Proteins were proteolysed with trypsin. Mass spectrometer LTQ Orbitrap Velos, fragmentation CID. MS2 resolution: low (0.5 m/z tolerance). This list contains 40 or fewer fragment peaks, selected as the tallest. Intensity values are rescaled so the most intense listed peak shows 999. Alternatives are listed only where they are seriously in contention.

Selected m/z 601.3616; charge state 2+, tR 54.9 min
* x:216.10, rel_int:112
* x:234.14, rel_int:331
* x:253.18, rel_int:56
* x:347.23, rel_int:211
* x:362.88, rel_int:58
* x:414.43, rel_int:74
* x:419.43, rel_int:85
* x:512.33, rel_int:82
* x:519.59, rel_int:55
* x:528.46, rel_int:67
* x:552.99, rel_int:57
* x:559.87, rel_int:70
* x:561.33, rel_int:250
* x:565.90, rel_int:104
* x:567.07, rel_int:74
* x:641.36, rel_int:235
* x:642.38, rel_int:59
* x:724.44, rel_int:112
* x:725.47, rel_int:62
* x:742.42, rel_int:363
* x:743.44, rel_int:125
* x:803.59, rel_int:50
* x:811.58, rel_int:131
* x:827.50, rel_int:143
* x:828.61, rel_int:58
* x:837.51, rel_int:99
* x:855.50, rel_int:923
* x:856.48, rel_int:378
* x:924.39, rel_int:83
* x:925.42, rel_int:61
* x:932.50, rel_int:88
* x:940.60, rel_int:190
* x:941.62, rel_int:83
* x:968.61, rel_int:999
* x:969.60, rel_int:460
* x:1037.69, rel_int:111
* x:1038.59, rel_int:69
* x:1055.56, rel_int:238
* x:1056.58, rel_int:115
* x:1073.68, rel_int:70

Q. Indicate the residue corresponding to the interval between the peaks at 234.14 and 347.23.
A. The spacing comes out at 113.09. That corresponds to leucine or isoleucine (L/I), residue mass 113.08.

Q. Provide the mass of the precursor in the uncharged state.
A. Computed: 1200.709 Da. Method: (m/z − 1.00728) × 2.

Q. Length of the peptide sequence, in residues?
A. Residues: 10.

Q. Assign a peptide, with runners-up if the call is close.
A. IRELETIISK, secure, 99%

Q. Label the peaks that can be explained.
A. 234.14 [y_2], 347.23 [y_3], 561.33 [y_5], 803.59 [y_7], 932.50 [y_8], 512.33 [b_4], 641.36 [b_5], 742.42 [b_6], 855.50 [b_7], 968.61 [b_8], 1055.56 [b_9], 528.46 [b_9++], 216.10 [y_2-H2O], 253.18 [b_2-NH3], 724.44 [b_6-H2O], 837.51 [b_7-H2O], 1037.69 [b_9-H2O], 827.50 [a_7], 940.60 [a_8], 642.38 [b_5 isotope], 743.44 [b_6 isotope], 856.48 [b_7 isotope], 969.60 [b_8 isotope], 1056.58 [b_9 isotope]

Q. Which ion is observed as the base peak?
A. The peak at m/z 968.61 is the ion b_8, which here means the first 8 residues (IRELETII), charge 1+.

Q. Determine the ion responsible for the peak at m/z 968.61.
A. That peak, m/z 968.61, is b_8: the first 8 residues (IRELETII), charge 1+.

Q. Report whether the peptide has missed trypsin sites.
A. After R2; 1 in total.